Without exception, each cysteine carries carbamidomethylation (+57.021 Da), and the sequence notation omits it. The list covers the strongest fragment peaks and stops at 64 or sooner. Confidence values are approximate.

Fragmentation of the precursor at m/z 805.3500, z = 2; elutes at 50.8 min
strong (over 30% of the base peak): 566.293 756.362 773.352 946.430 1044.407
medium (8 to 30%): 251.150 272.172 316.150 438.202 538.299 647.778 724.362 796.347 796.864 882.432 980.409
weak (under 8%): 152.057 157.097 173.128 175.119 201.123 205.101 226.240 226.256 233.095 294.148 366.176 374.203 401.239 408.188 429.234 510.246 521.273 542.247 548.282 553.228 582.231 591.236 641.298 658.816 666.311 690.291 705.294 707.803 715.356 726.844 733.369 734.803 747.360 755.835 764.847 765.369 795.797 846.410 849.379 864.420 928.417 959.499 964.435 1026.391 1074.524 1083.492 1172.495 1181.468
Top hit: SLDLHPGGS(ph)IDGSM(ox)K (confidence 99%)
Modifications: phosphorylation on S9 and oxidation on M14
Elemental formula: C63H105N18O27PS
Calculated mass: 1608.6855 Da
Precursor error: -0.0 ppm
Matched intensity: 74%
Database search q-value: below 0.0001
Stretches of unproven order: S1-L2, P6-S9, G12-S13, M14-K15
Assignments: 756.362: precursor-H3PO4(2+) | 566.293: b5 | 946.430: y10-H3PO4 | 1044.407: y10 | 773.352: precursor-CH4SO(2+) | 538.299: a5 | 316.150: b3 | 438.202: y4 | 796.347: precursor-H2O(2+) | 647.778: y12(2+) | 980.409: y10-CH4SO | 251.150: internal LH | 1172.495: b11 | 705.294: y13(2+) | 374.203: y4-CH4SO | 173.128: a2 | 1074.524: b11-H3PO4 | 591.236: y11(2+) | 201.123: b2 | 1026.391: y10-H2O | 553.228: y5 | 429.234: b4 | 959.499: b10-H3PO4 | 666.311: y6 | 542.247: y11-H3PO4(2+) | 1083.492: y11-H3PO4 | 294.148: y2 | 548.282: b5-H2O | 846.410: b9-H3PO4 | 1181.468: y11 | 849.379: y9-H3PO4 | 366.176: internal DLH | 582.231: y11-H2O(2+) | 401.239: a4

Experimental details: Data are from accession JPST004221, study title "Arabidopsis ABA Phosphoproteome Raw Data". Sample source (organism): Arabidopsis thaliana. Experimental condition: strain: Col-0; genotype: wild type; material: root; treatment: abscisic acid (ABA); dose: 50 µM; time: 0 min; extract: phosphopeptide enrichment (HAMMOC). The proteins were cleaved with trypsin. How were the spectra acquired? On Q Exactive, using HCD.